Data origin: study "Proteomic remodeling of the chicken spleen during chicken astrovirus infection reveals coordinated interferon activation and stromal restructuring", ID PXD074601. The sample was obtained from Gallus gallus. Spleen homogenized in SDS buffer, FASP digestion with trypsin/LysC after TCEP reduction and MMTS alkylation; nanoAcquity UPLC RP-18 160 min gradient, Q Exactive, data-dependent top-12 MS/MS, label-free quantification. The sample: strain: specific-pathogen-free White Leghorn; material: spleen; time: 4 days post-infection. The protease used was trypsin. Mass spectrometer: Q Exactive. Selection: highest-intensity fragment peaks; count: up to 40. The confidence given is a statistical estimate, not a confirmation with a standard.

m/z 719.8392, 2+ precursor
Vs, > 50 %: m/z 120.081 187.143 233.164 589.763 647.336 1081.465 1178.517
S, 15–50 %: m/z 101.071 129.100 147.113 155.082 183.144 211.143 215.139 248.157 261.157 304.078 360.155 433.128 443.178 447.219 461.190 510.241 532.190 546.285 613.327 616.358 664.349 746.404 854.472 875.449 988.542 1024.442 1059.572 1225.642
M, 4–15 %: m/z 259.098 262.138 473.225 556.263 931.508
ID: IFPGC[Methylthio]EVTVGQDK
Probability correct: 99%
Formula: C62H99N15O20S2
Intensity explained: 55%
Bonds covered: 10 of 12
Source protein: Putative glutamine amidotransferase like class 1 domain containing 3A-like1 (GATD3AL1, A0A8V0X8X3)
Position in protein: 229-241
Neutral mass: 1437.664 Da
Order taken from the database: I1-F2, G10-Q11
Ion assignments:
- 147.11: y1
- 262.14: y2
- 447.22: y4
- 546.29: y5
- 647.34: y6
- 746.40: y7
- 875.45: y8
- 1024.44: y9
- 1081.47: y10
- 1178.52: y11
- 589.76: y11^2
- 261.16: b2
- 233.16: a2
- 155.08: int(PG)
- 304.08: int(PGC[Methylthio])
- 532.19: int(PGC[Methylthio]EV)
- 101.07: imm Q
- 120.08: imm F